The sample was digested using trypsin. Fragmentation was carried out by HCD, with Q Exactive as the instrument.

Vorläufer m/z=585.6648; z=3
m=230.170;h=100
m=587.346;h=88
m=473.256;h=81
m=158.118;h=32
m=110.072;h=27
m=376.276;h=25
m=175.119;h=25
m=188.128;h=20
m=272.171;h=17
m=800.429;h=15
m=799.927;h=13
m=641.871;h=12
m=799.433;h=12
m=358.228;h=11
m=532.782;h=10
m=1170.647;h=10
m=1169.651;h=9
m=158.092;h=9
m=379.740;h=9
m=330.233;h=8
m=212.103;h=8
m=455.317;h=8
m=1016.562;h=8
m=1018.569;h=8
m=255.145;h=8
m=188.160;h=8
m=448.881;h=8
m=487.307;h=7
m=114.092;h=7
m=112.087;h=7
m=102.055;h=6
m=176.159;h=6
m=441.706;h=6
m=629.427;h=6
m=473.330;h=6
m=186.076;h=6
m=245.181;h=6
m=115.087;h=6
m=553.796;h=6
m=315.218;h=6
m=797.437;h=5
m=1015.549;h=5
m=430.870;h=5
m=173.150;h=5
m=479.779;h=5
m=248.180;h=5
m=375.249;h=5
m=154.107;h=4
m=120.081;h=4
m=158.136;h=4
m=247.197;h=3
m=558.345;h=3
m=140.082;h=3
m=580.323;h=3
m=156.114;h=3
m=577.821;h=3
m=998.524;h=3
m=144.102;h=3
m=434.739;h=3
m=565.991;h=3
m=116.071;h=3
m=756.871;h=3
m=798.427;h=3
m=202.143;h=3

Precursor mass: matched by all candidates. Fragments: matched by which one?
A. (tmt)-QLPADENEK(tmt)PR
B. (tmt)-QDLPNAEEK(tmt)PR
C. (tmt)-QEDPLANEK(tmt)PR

Option B. The b and y ions that match come to 6 for A, 11 for B and 6 for C.

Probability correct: 0.99
What each peak is:
m/z 102.055: Imm-E
m/z 112.087: Imm-R-NH3
m/z 158.092: y(1)-NH3
m/z 175.119: y(1)
m/z 230.170: cleaved tag
m/z 255.145: y(2)-NH3
m/z 272.171: y(2)
m/z 315.218: y(3)²⁺
m/z 330.233: a(1)
m/z 358.228: b(1)
m/z 379.740: y(4)²⁺
m/z 473.256: b(2)
m/z 479.779: y(6)²⁺
m/z 558.345: a(3)
m/z 629.427: y(3)
m/z 641.871: y(9)²⁺
m/z 797.437: b(5)
m/z 1169.651: y(8)
m/z 1170.647: y(8)+i